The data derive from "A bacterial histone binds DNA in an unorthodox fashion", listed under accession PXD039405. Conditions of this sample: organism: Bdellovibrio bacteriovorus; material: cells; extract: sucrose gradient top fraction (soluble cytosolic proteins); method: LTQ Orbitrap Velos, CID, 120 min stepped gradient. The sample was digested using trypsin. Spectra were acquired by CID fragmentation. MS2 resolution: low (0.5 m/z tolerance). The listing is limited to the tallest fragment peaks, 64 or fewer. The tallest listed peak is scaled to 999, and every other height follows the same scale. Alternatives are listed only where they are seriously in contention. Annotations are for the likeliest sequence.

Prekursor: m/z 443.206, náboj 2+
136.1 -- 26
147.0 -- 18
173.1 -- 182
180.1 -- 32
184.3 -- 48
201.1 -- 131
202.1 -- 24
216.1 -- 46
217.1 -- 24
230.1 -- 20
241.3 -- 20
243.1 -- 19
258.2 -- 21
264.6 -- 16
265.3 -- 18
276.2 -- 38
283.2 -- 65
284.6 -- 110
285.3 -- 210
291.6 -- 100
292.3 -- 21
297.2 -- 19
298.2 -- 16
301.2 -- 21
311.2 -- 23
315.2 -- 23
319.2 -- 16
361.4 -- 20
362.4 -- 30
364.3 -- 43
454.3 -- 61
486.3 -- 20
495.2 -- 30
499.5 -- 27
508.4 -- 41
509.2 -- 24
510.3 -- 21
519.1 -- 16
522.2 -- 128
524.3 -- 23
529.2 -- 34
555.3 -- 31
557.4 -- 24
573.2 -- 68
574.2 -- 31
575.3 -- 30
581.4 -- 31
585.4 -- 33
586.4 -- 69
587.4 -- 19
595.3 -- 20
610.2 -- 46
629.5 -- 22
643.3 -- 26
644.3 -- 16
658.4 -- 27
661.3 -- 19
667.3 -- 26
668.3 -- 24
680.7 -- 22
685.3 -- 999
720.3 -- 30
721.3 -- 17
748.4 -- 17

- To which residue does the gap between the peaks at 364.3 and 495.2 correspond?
  gap=130.9; residue=methionine (M); residue mass=131.0

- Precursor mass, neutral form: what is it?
  From (m/z − 1.00728) × 2 we get 884.397 Da.

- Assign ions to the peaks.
  - 276.2: y2
- 522.2: y4
- 685.3: y5
- 201.1: b2
- 364.3: b3
- 495.2: b4
- 610.2: b5
- 258.2: y2-H2O
- 667.3: y5-H2O
- 173.1: a2
- 136.1: Imm-Y

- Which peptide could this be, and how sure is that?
    SLYMDEK | 0.99

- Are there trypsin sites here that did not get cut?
  Missed sites: 0.

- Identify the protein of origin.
  Formiminoglutamase (B9G79_10855, A0A1Z3N989, Bdellovibrio bacteriovorus), residues 248 to 254; number of other genes with the same peptide: 1.